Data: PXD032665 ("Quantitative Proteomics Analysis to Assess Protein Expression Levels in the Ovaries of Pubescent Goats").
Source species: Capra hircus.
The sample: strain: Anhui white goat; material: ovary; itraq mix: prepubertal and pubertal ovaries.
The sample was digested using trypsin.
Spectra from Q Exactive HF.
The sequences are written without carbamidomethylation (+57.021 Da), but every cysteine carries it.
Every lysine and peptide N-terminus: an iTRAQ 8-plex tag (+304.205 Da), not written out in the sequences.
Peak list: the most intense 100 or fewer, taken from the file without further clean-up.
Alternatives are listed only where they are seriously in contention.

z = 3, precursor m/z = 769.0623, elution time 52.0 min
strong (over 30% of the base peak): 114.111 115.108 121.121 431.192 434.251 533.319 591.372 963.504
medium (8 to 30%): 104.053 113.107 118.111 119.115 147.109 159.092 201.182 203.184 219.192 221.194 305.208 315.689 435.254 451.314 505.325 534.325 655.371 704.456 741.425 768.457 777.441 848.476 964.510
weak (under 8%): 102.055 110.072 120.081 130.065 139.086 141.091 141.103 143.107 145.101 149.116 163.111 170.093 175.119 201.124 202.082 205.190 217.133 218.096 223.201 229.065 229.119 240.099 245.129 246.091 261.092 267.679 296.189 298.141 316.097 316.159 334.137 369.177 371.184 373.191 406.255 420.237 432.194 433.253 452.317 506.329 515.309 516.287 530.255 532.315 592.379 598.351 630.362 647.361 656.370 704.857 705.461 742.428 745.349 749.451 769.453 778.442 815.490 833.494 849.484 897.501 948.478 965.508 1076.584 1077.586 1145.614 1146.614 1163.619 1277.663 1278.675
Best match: EVPFADLSNMEIGM(ox)K (90%)
Mods: oxidation on M14 | Chemical formula: C87[13C]14H165N23[15N]2O31S2 | Monoisotopic mass: 2304.1955 Da | Precursor error: -13.2 ppm | Share of listed intensity explained: 76% | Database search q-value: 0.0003 | Protein match: Scaffold protein ILK (ILK, A0A8C2RIQ7)
Assignments: 533.319 is b2, 434.251 is b1, 963.504 is b6, 121.121 is reporter ion, 115.108 is reporter ion, 591.372 is y3-CH4SO, 431.192 is PFAD internal, 114.111 is reporter ion, 113.107 is reporter ion, 118.111 is reporter ion, 119.115 is reporter ion, 655.371 is y3, 964.510 is b6+i, 451.314 is y1, 534.325 is b2+i, 777.441 is b4, 104.053 is M immonium, 505.325 is a2, 848.476 is b5, 704.456 is y4-CH4SO, 305.208 is intact tag, 435.254 is b1+i, 201.124 is LS internal, 245.129 is PF internal, 217.133 is PF-CO internal, 833.494 is y5-CH4SO, 592.379 is y3-CH4SO+i, 432.194 is PFAD internal+i, 202.082 is SN internal, 1145.614 is b8-H2O, 656.370 is y3+i, 1076.584 is b7, 598.351 is y2, 406.255 is a1, 778.442 is b4+i, 849.484 is b5+i, 246.091 is NM internal, 1277.663 is b9, 897.501 is y5, 965.508 is b6+2i, 749.451 is a4, 1278.675 is b9+i, 1146.614 is b8-H2O+i, 218.096 is NM-CO internal, 452.317 is y1+i, 1077.586 is b7+i, 334.137 is FAD internal, 506.329 is a2+i, 705.461 is y4-CH4SO+i, 1163.619 is b8, 515.309 is b2-H2O, 102.055 is E immonium